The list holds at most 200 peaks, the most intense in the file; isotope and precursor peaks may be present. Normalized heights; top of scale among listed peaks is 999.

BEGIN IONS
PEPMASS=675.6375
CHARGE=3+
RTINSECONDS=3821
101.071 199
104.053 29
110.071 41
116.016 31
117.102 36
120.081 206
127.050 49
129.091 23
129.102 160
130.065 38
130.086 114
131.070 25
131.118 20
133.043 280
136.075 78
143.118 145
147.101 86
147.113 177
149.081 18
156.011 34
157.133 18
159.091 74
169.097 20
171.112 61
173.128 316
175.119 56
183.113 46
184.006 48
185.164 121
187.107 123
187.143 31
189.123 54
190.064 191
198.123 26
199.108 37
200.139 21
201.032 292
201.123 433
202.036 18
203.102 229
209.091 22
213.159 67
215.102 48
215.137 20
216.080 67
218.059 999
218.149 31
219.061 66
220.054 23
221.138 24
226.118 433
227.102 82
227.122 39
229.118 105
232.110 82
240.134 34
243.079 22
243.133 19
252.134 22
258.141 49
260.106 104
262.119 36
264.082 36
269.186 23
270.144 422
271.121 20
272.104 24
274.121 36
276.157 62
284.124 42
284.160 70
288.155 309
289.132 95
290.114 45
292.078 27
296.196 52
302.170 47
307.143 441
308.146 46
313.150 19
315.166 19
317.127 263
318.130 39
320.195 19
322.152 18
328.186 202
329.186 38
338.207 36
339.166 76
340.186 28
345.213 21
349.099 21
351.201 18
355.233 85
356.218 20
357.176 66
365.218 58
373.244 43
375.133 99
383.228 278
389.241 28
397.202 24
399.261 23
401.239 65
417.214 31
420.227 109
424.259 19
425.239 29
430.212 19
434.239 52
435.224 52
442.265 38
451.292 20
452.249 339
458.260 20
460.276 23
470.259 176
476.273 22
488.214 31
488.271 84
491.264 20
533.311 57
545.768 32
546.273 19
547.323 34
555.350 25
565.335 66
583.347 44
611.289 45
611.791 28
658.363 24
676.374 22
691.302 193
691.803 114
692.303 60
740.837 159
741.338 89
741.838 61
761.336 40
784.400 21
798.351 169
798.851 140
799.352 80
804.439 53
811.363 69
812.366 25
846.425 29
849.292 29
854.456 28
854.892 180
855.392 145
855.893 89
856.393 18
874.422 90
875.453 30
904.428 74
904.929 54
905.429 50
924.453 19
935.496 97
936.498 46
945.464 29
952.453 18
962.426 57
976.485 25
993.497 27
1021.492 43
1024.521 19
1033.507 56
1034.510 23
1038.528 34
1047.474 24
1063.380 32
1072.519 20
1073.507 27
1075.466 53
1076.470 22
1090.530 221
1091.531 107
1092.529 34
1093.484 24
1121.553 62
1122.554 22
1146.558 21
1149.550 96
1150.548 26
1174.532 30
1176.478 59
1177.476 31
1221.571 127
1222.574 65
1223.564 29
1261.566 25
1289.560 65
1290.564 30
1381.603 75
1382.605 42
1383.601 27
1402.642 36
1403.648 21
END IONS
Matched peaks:
y1 147.113
y2 307.143
y3 420.227
y4 533.311
y6 804.439
y8 976.485
y9 1033.507
y10 1090.530
y10 2+ 545.768
y11 1221.571
y11 2+ 611.289
y12 1381.603
y12 2+ 691.302
y13 2+ 740.837
y14 2+ 798.351
y15 2+ 854.892
y16 2+ 904.428
b2 218.059
b3 317.127
b4 430.212
y1-H2O 129.102
y1-NH3 130.086
y2-NH3 290.114
y10-H2O 1072.519
y10-NH3 1073.507
a2 190.064
a3 289.132
int(VLD) 328.186
int(C[+57.0215]MG) 349.099
int(DVC[+57.0215]) 375.133
int(C[+57.0215]VLD) 488.214
imm. M 104.053
imm. C(cam) 133.043
b2 isotope 219.061
y2 isotope 308.146
b3 isotope 318.130
int(VLD) isotope 329.186
y10 2+ isotope 546.273
y11 2+ isotope 611.791
y12 2+ isotope 691.803
y12 2+ 2nd isotope 692.303
y13 2+ isotope 741.338
y13 2+ 2nd isotope 741.838
y14 2+ isotope 798.851
y14 2+ 2nd isotope 799.352
y15 2+ isotope 855.392
y15 2+ 2nd isotope 855.893
y15 2+ 3rd isotope 856.393
y16 2+ isotope 904.929
y16 2+ 2nd isotope 905.429
y9 isotope 1034.510
y10 isotope 1091.531
y10 2nd isotope 1092.529
y11 isotope 1222.574
y12 isotope 1382.605
y12 2nd isotope 1383.601
Sequence: GC[+57.0215]VLDVC[+57.0215]MGGGDRDILC[+57.0215]K
How sure: 0.99
Could also be: n/a
Calculated mass: 2023.8948 Da
Error: -2.0 ppm
Cleavages seen: 14 of 17
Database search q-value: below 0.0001
Source protein: IgGFc-binding protein (FCGBP, Q9Y6R7)
Organism: Homo sapiens
Neutral mass: 2023.891 Da
Order not fixed by the main ion series: G1-C2, G11-D12, R13-D14

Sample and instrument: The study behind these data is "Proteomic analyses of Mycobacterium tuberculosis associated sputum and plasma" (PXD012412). Organisms in this study: Mycobacterium tuberculosis and Homo sapiens. Proteins digested by filter-aided sample preparation (FASP) with trypsin; shotgun LC-MS/MS on an Ultimate 3000 nano-LC coupled to a Q Exactive mass spectrometer, data-dependent acquisition. The sample: extract: FASP tryptic digest. The sample was digested using trypsin. Mass spectrometer Q Exactive, fragmentation HCD.